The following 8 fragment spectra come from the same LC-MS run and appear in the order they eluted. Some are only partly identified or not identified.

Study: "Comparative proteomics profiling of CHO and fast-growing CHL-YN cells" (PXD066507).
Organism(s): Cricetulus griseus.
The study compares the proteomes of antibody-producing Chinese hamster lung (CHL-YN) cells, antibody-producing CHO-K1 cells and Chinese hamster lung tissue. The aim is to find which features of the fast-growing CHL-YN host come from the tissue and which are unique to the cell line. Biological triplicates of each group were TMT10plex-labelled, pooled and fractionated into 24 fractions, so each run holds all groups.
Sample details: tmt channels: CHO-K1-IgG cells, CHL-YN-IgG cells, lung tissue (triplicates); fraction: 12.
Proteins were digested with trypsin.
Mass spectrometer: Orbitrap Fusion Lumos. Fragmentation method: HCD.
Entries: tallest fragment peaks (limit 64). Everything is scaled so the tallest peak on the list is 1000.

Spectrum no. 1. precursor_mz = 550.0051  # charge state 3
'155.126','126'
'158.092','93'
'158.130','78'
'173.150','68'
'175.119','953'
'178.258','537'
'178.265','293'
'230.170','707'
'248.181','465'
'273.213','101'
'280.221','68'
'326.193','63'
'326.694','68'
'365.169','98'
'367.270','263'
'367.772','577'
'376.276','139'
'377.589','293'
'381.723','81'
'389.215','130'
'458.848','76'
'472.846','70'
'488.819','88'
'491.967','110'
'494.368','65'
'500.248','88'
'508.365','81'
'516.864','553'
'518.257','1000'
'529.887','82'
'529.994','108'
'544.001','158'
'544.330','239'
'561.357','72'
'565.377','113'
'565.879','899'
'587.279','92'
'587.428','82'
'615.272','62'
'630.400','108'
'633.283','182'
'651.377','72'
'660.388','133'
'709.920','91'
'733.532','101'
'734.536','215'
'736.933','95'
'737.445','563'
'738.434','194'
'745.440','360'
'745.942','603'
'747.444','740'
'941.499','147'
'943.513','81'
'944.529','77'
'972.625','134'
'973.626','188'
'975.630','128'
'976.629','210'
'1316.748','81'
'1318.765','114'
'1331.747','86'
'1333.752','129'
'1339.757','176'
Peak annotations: 175.119 (y1), 389.215 (y3), 518.257 (y4), 633.283 (y5), 587.428 (b1), 472.846 (b2++), 508.365 (b3++), 565.879 (b4++), 630.400 (b5++), 737.445 (b7++), 158.092 (y1-NH3), 500.248 (y4-H2O), 615.272 (y5-H2O), 544.001 (precursor-H2O+++), 544.330 (precursor-NH3+++), 230.170 (whole tag)
Best hit: [TMT6plex]-K[TMT6plex]K[TMT6plex]AN[Deamidated]EVDR, firm, 99%

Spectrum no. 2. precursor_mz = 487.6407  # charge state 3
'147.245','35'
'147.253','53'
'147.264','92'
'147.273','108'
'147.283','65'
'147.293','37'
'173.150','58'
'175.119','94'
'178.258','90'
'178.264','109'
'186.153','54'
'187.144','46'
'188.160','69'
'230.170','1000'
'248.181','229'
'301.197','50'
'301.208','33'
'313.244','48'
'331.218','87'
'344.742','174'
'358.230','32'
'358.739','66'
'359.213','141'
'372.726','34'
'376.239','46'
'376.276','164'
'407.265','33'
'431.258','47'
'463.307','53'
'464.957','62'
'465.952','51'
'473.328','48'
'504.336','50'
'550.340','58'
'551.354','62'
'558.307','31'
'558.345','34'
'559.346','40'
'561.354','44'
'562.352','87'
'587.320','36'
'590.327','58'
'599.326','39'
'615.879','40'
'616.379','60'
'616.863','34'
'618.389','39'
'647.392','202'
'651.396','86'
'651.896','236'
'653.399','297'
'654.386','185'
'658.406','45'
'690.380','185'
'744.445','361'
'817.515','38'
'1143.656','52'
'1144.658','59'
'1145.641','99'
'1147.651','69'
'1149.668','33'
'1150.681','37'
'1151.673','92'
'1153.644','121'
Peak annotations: 376.276 (y1), 463.307 (y2), 550.340 (y3), 647.392 (y4), 744.445 (y5), 372.726 (y5++), 551.354 (y6++), 359.213 (b1), 358.739 (b2++), 407.265 (b3++), 331.218 (a1), 230.170 (whole tag)
Best hit: [TMT6plex]-EK[TMT6plex]PPSSK[TMT6plex] via the M+1 peak, firm, 99%

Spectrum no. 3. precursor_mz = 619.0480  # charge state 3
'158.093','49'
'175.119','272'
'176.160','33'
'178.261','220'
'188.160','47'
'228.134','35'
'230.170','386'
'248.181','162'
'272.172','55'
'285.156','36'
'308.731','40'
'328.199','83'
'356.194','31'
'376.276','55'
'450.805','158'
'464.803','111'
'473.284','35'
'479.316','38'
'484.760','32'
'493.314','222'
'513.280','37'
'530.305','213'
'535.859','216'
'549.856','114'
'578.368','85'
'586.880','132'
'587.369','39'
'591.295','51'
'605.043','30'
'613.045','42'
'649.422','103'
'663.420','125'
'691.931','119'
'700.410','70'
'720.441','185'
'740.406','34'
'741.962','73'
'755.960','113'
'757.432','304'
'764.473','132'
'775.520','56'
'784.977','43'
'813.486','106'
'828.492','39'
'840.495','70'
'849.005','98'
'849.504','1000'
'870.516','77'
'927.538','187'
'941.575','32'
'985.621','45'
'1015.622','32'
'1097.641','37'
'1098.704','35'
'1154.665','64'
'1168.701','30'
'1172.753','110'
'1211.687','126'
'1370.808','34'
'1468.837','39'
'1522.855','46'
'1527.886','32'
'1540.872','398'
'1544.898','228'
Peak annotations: 376.276 (y1), 1154.665 (y9), 1211.687 (y10), 784.977 (y11++), 1097.641 (b7), 613.045 (precursor-H2O+++), 230.170 (whole tag)
Best hit: [TMT6plex]-GK[TMT6plex]GGDIQ[Ammonia-loss]PVSVK[TMT6plex], speculative, 30%

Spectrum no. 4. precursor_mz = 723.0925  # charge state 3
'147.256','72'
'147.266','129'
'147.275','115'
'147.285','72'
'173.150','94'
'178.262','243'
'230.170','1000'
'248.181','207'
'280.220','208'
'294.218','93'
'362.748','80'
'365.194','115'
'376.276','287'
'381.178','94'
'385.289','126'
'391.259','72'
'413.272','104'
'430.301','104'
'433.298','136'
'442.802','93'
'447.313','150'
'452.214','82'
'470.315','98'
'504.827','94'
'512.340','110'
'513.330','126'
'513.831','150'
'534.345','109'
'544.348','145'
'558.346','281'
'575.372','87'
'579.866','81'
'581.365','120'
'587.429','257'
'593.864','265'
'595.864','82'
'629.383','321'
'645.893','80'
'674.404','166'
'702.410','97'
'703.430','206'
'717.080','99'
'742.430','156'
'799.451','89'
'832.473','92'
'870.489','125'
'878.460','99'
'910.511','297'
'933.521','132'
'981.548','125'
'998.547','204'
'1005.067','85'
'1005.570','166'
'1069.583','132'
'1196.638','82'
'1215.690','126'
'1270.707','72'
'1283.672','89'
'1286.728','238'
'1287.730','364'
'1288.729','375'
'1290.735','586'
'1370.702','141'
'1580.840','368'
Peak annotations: 910.511 (y8), 981.548 (y9), 1196.638 (y12), 1283.672 (y13), 1370.702 (y14), 1580.840 (y16), 587.429 (b1), 294.218 (b1++), 442.802 (b4++), 558.346 (b7++), 593.864 (b8++), 629.383 (b9++), 230.170 (whole tag)
Best hit: [TMT6plex]-K[TMT6plex]PLSSGSAAPQRPIATQ, good, 90%

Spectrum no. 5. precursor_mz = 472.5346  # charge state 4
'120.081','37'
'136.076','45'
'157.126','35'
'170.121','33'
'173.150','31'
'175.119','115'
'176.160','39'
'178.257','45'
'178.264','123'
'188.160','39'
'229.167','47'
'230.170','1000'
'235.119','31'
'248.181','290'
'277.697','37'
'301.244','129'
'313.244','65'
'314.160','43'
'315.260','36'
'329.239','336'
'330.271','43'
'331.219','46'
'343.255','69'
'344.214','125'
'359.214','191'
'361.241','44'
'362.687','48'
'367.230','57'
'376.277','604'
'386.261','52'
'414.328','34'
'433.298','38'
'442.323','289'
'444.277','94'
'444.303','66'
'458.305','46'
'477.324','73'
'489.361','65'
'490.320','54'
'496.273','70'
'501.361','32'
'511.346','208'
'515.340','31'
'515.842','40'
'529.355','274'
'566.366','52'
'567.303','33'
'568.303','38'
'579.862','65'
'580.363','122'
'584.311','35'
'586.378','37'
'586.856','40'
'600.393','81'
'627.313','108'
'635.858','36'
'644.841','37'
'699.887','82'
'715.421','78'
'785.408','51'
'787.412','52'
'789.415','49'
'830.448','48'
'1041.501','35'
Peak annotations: 376.277 (y1), 489.361 (y2), 586.378 (y3), 586.856 (y6++), 329.239 (b1), 442.323 (b2), 529.355 (b3), 600.393 (b4), 715.421 (b5), 830.448 (b6), 699.887 (b9++), 635.858 (y7-NH3++), 511.346 (b3-H2O), 301.244 (a1), 414.328 (a2), 501.361 (a3), 230.170 (whole tag)
Best hit: [TMT6plex]-VLSADDK[TMT6plex]NN[Ammonia-loss]IK[TMT6plex], tentative, 45%; else [TMT6plex]-VLSADDK[TMT6plex]N[Ammonia-loss]NIK[TMT6plex], speculative, 25%
The fragments leave the site open.

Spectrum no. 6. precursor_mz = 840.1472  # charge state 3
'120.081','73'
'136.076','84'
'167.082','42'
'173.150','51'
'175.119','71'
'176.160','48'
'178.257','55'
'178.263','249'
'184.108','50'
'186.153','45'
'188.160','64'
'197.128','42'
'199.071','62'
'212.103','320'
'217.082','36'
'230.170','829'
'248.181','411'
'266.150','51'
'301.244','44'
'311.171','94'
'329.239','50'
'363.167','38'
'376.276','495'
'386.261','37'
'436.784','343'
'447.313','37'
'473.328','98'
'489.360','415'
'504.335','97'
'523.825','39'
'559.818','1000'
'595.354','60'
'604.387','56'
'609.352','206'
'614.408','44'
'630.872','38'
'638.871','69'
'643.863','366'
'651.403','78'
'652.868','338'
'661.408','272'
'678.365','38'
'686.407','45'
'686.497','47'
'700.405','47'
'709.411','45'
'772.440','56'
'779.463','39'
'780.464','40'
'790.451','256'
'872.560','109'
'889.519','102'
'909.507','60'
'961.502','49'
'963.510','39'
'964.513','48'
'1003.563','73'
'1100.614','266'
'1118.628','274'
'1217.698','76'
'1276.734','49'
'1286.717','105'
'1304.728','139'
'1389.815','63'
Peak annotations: 376.276 (y1), 489.360 (y2), 604.387 (y3), 661.408 (y4), 790.451 (y5), 889.519 (y6), 1003.563 (y7), 1100.614 (y8), 700.405 (y11++), 329.239 (b1), 686.497 (b2), 872.560 (b4), 436.784 (b4++), 1118.628 (b6), 559.818 (b6++), 1217.698 (b7), 609.352 (b7++), 1304.728 (b8), 652.868 (b8++), 709.411 (b9++), 772.440 (y5-H2O), 1286.717 (b8-H2O), 643.863 (b8-H2O++), 301.244 (a1), 1276.734 (a8), 184.108 (internal PN-CO), 212.103 (internal PN), 311.171 (internal PNV), 230.170 (whole tag)
Best hit: [TMT6plex]-VK[TMT6plex]ADMDVSLPNVEGDLK[TMT6plex] via the M+1 peak, firm, 99%

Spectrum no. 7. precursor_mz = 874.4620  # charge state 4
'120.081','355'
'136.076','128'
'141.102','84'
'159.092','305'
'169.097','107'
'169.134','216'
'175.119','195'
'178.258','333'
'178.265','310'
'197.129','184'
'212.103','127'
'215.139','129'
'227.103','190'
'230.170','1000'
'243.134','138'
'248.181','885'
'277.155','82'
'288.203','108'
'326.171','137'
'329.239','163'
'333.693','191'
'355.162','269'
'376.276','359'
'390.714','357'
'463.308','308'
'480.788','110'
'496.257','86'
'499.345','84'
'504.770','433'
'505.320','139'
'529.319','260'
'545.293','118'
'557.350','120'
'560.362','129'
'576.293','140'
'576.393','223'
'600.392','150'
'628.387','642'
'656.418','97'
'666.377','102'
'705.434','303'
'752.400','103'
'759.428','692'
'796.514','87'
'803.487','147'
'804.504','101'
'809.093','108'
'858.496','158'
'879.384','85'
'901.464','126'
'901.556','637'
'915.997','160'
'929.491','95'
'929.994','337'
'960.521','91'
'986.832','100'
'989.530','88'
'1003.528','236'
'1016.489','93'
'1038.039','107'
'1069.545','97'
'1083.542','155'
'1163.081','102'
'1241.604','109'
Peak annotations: 463.308 (y2), 576.393 (y3), 705.434 (y4), 804.504 (y5), 901.556 (y6), 545.293 (b2), 901.464 (b5), 1016.489 (b6), 929.994 (b11++), 1003.528 (b12++), 1083.542 (b13++), 326.171 (internal PVE), 600.392 (internal EIK[TMT6plex]), 796.514 (internal PVEIK[TMT6plex]), 120.081 (Imm-F), 159.092 (Imm-W), 230.170 (whole tag)
Best hit: [TMT6plex]-WELQDDK[TMT6plex]EQN[Deamidated]LFC[Carbamidomethyl]WEIPVEIK[TMT6plex]S, fair, 80%; else [TMT6plex]-WELQDDK[TMT6plex]EQNLFC[Carbamidomethyl]WEIPVEIK[TMT6plex]S via the M+1 peak, speculative, 15%

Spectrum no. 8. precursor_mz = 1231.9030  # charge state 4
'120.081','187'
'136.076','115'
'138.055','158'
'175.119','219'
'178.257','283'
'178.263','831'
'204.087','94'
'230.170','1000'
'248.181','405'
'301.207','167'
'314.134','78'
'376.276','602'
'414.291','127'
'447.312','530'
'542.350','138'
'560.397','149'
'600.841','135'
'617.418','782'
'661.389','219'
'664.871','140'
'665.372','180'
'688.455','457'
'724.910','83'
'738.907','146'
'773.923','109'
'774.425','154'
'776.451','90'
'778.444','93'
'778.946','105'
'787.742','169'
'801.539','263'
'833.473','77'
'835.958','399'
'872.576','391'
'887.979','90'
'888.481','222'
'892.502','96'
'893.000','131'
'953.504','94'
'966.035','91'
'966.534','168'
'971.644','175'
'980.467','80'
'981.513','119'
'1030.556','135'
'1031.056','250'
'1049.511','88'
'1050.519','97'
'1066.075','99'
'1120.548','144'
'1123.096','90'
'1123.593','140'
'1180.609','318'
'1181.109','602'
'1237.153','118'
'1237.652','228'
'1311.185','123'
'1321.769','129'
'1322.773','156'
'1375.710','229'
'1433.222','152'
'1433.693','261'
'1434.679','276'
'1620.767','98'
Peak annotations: 376.276 (y1), 447.312 (y2), 560.397 (y3), 617.418 (y4), 688.455 (y5), 801.539 (y6), 872.576 (y7), 971.644 (y8), 301.207 (b1), 414.291 (b2), 542.350 (b3), 776.451 (b5), 833.473 (b6), 1321.769 (b8), 661.389 (b8++), 778.444 (b10++), 835.958 (b11++), 892.502 (b12++), 966.035 (b13++), 1030.556 (b14++), 1066.075 (b15++), 1123.096 (b16++), 1180.609 (b17++), 1237.153 (b18++), 120.081 (Imm-F), 136.076 (Imm-Y), 230.170 (whole tag), 778.946 (b10++ iso1), 893.000 (b12++ iso1), 966.534 (b13++ iso1), 1031.056 (b14++ iso1), 1123.593 (b16++ iso1), 1181.109 (b17++ iso1), 1237.652 (b18++ iso1), 1322.773 (b8 iso1)
Best hit: [TMT6plex]-AIQAYGMK[TMT6plex]PHDIFEANDLFEN[Deamidated]GNM[Oxidation]TQVQTTLVALAGLAK[TMT6plex], tentative, 45%; else [TMT6plex]-AIQAYGMK[TMT6plex]PHDIFEAN[Deamidated]DLFENGNM[Oxidation]TQVQTTLVALAGLAK[TMT6plex], speculative, 35%; else [TMT6plex]-AIQAYGMK[TMT6plex]PHDIFEANDLFENGN[Deamidated]M[Oxidation]TQVQTTLVALAGLAK[TMT6plex], speculative, 10%
The fragments leave the site open.